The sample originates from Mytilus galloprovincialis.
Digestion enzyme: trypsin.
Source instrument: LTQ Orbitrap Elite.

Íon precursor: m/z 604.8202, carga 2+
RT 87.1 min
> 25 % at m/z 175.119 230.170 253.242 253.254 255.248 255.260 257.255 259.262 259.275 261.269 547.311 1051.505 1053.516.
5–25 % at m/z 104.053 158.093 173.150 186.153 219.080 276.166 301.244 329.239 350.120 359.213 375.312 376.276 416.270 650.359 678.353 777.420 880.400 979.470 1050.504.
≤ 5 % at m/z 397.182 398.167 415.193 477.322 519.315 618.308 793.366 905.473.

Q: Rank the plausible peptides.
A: [TMT6plex]-VSMMVQER
Assignment confidence: almost certain, 99%

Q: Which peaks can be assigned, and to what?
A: 175.12 y1 +R; 793.37 y6; 880.40 y7 +S; 329.24 b1 +[TMT6plex]-V; 416.27 b2 +S; 547.31 b3 +M; 678.35 b4 +M; 777.42 b5 +V; 905.47 b6 +Q; 158.09 y1-NH3; 415.19 y3-NH3; 301.24 a1; 519.32 a3; 650.36 a4; 104.05 imm(M); 230.17 cleaved tag

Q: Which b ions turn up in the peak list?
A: b1, b2, b3, b4, b5 and b6.